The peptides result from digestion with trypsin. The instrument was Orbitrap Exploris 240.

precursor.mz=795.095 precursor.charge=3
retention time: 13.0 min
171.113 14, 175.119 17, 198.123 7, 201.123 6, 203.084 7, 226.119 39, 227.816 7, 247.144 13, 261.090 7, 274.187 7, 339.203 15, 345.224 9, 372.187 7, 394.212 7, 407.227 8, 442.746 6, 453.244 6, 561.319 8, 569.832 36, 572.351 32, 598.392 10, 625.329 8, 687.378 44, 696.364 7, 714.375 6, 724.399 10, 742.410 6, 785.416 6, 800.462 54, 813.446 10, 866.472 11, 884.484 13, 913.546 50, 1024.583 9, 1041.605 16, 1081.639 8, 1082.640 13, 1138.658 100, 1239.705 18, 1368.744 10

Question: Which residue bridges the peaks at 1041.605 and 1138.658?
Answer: The distance between the peaks is 97.053, which fits the residue mass of proline (P), 97.053.

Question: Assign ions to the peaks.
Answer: y1 +R at 175.119 | y2 +V at 274.187 | y3 +A at 345.224 | y5 +NL at 572.351 | y6 +D at 687.378 | y7 +I at 800.462 | y8 +L at 913.546 | y9 +Q at 1041.605 | y10 +P at 1138.658 | y10(2+) at 569.832 | y11 +T at 1239.705 | y12 +E at 1368.744 | b2 +VA at 171.113 | b9 at 742.410 | b10 +A at 813.446 | b11 +A at 884.484 | y9-NH3 at 1024.583 | y10-NH3(2+) at 561.319 | b6-H2O at 453.244 | b9-H2O at 724.399 | b11-H2O at 866.472 | int(PQ-CO) at 198.123 | int(SL) at 201.123 | int(AM) at 203.084 | int(PQ) at 226.119 | int(ME) at 261.090 | int(PQL) at 339.203

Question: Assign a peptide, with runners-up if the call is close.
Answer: VAGTAAASLAAMETPQLIDNLAVR
Posterior probability: 99%

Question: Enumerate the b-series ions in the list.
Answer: b2, b9, b10 and b11.